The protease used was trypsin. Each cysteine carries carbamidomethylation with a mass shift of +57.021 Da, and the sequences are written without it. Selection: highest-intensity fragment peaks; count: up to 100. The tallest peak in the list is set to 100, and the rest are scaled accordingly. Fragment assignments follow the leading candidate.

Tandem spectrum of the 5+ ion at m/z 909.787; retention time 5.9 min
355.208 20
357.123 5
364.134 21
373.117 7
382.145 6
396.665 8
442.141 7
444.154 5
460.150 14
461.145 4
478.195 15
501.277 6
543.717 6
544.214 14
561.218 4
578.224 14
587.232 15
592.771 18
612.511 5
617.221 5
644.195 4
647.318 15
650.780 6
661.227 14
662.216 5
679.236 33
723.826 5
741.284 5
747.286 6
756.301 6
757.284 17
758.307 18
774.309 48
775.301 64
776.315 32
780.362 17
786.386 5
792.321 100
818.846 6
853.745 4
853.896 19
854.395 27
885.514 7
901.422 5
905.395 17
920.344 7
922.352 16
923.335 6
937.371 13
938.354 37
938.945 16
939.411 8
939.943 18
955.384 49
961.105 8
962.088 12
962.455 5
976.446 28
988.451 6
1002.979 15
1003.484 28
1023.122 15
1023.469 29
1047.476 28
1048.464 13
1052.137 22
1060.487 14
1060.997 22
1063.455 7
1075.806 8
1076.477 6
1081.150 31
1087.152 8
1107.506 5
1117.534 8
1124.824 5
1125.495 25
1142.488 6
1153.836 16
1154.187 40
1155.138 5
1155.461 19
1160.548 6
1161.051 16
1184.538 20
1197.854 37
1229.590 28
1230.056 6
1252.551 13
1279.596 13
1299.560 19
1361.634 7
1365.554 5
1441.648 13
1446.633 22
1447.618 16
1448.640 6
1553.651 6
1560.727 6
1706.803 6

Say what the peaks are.
355.208 y3 +HAK | 647.318 y5 +YE | 905.395 y7 +EE | 976.446 y8 +A | 1047.476 y9 +A | 1184.538 y10 +H | 592.771 y10++ | 1299.560 y11 +D | 1446.633 y12 +F | 723.826 y12++ | 780.362 y13++ +L | 1706.803 y14 +F | 853.896 y14++ | 938.945 y16++ +GL | 1002.979 y18++ +GA | 1060.487 y19++ +D | 1160.548 y21++ +SL | 1279.596 y23++ +TH | 961.105 y25+++ +CY | 1023.122 y26+++ +W | 1052.137 y27+++ +S | 1081.150 y28+++ +S | 1124.824 y29+++ +M | 1153.836 y30+++ +S | 679.236 b6 | 792.321 b7 +L | 955.384 b8 +Y | 901.422 y15-H2O++ | 373.117 b3-H2O | 460.150 b4-H2O | 661.227 b6-H2O | 662.216 b6-NH3 | 774.309 b7-H2O | 775.301 b7-NH3 | 937.371 b8-H2O | 938.354 b8-NH3 | 1155.461 b10-H2O | 364.134 int(YMS-H2O) | 382.145 int(YMS) | 854.395 y14++ iso1 | 1003.484 y18++ iso1 | 1060.997 y19++ iso1

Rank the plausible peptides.
EM(+15.99)NSSNLYMSMSSWCYTHSLDGAGLFLFDHAAEEYEHAK
Confidence in the match: near certain

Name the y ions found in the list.
y3, y5, y7, y8, y9, y10, y11, y12, y13, y14, y16, y18, y19, y21, y23, y25, y26, y27, y28, y29 and y30.

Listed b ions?
b6, b7 and b8.